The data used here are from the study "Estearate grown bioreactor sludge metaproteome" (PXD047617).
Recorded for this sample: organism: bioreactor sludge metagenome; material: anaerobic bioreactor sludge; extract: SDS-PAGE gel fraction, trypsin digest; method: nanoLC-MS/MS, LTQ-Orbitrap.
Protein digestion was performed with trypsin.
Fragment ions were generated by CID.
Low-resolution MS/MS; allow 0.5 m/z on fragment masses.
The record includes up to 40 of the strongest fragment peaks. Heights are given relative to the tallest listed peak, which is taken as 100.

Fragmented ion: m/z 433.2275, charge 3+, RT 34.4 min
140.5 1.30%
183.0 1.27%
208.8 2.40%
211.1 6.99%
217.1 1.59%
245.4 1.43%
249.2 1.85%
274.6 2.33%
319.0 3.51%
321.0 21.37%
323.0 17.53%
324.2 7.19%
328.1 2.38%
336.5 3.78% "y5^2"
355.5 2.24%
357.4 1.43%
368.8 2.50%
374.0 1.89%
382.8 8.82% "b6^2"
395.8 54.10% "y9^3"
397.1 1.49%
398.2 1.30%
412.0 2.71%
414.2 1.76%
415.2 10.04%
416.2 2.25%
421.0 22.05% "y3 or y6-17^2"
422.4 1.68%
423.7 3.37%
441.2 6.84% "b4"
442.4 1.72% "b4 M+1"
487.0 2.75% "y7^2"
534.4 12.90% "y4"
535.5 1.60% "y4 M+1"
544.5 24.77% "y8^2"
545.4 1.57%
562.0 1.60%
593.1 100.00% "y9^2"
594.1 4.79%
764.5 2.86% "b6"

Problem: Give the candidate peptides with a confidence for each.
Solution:
#1 LPDDWHLFVR, probability 0.99

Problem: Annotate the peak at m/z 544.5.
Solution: m/z 544.5 is assigned as y8^2, that is, the last 8 residues (DDWHLFVR), charge 2+.